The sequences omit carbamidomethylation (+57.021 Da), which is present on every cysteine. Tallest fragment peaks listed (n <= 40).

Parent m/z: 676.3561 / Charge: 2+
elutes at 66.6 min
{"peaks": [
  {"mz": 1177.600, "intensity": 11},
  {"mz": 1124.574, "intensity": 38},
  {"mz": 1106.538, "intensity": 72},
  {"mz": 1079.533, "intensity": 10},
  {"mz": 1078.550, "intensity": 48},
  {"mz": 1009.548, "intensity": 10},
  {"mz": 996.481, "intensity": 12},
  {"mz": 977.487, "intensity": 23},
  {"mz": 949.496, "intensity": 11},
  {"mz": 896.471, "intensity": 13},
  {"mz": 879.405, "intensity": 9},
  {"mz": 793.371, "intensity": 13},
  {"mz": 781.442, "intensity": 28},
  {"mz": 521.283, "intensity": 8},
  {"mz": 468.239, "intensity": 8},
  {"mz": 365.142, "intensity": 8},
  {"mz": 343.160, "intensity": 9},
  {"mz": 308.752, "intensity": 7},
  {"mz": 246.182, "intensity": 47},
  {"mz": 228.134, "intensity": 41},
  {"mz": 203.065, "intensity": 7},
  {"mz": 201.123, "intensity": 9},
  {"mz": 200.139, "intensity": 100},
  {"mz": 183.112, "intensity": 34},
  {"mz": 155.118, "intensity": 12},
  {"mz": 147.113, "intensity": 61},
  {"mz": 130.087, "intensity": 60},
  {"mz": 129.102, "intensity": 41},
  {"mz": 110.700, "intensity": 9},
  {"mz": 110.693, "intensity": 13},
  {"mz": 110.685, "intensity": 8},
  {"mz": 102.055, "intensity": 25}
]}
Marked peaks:
mz,ion
147.113,y1 +K
246.182,y2 +V
468.239,y4 +AE(na)
781.442,y7 +SII
896.471,y8 +D
1009.548,y9 +L
1124.574,y10 +D
228.134,b2 +NL
343.160,b3 +D
1106.538,b10
129.102,y1-18
130.087,y1-17
200.139,a2
183.112,internal SI-18
201.123,internal SI
203.065,internal DS
Potential peptides:
1. NLDLDSIIAEVK, carrying a sodium ion in place of a proton (+21.982 Da) at an undetermined site | 0.90

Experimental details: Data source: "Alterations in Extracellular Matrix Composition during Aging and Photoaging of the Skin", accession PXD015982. organism=Homo sapiens. Conditions of this sample: material: skin, hip. Protease for the digest: trypsin. MS/MS acquired on LTQ Orbitrap Velos.